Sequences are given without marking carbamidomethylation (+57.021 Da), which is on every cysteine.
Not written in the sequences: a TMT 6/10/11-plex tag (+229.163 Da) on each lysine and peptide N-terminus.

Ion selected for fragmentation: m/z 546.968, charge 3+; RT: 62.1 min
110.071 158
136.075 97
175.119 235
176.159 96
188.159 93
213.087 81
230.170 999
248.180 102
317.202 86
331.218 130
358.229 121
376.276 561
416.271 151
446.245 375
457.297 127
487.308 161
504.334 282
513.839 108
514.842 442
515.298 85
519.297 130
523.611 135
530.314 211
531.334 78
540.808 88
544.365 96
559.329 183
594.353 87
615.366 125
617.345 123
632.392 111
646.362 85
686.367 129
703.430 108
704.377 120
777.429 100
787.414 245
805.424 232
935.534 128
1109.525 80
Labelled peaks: 230.17 [tag ion] | 376.28 [y1] | 504.33 [y2] | 787.41 [b6-H2O] | 805.42 [b6] | 530.31 [b3] | 487.31 [y2-NH3] | 416.27 [b2] | 686.37 [b5-H2O] | 615.37 [y3-NH3] | 617.35 [b4] | 704.38 [b5] | 632.39 [y3] | 703.43 [y4] | 777.43 [a6] | 317.20 [b1]
Hits: {"SVNSSTMAQQK": 0.99}
Bond coverage: 10 of 10
Order not shown by the fragments: none

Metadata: organism=Sus scrofa domesticus. The study compares lung proteomes of control pigs and pigs that breathed hydrogen sulfide, using this as a test case for MS2, SPS-MS3 and real-time-search MS3 acquisition of TMT-labelled peptides. All conditions are pooled in one TMT 11-plex, so each run holds a mix of control and H2S samples and differs only in acquisition method. Lung proteins extracted by boiling in SDS/NP-40 lysis buffer, BCA and in-gel quantitation, TMT 11-plex labelling, peptide fractionation, Orbitrap LC-MS with MS2, SPS-MS3 or RTS-MS3 acquisition. Sample conditions: material: lung tissue; tmt mix: control and hydrogen sulfide inhalation lung samples; fraction: fraction 4. Enzyme used for proteolysis: trypsin. Which instrument and fragmentation? Orbitrap Fusion Lumos and HCD.